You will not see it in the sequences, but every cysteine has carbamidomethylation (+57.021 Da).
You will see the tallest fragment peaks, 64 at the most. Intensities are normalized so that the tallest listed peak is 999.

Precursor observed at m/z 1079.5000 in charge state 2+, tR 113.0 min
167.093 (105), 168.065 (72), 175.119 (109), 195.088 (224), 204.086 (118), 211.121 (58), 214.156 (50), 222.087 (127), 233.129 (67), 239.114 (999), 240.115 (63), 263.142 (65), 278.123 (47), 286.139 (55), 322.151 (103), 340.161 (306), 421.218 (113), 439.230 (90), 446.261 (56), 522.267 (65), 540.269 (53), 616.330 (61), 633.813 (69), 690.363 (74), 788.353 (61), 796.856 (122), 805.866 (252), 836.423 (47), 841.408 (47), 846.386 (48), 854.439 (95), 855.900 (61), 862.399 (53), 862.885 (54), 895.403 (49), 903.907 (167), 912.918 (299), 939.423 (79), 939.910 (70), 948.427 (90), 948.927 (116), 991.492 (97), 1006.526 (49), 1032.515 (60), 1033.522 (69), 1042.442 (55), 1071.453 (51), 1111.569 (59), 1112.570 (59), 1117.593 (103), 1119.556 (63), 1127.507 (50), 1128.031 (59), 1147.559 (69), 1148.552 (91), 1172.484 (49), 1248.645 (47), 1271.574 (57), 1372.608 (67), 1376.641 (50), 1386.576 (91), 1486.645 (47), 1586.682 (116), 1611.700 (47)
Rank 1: THTVTSGVAHGAFDNDVDALM (0.99)
Modifications: none | Calculated mass: 2156.9797 Da | Mass error: +2.7 ppm | Intensity explained: 61% | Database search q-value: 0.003 | Residues whose order the peaks leave open: T1-H2, S6-A9, G11-A12, D14-D16, V17-D18, L20-M21
Assignments:
167.093 → int HG-CO
195.088 → int HG
211.121 → a2
239.114 → b2
263.142 → y2
286.139 → int VDA
322.151 → b3-H2O
340.161 → b3
421.218 → b4-H2O
439.230 → b4
522.267 → b5-H2O
540.269 → b5
633.813 → b13 2+
796.856 → b16-H2O 2+
805.866 → b16 2+
836.423 → b9-H2O
846.386 → b17-H2O 2+
854.439 → b9
903.907 → b18-H2O 2+
912.918 → b18 2+
939.423 → b19-H2O 2+
939.910 → b19-NH3 2+
948.427 → b19 2+
948.927 → b19 2+ iso1
991.492 → b10
1119.556 → b12

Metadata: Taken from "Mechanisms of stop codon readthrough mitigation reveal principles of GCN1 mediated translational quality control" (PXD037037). Organisms in this study: Caenorhabditis elegans and Homo sapiens. Proteolysis: trypsin. The fragmentation method was HCD, and the measurements were made on Q Exactive HF.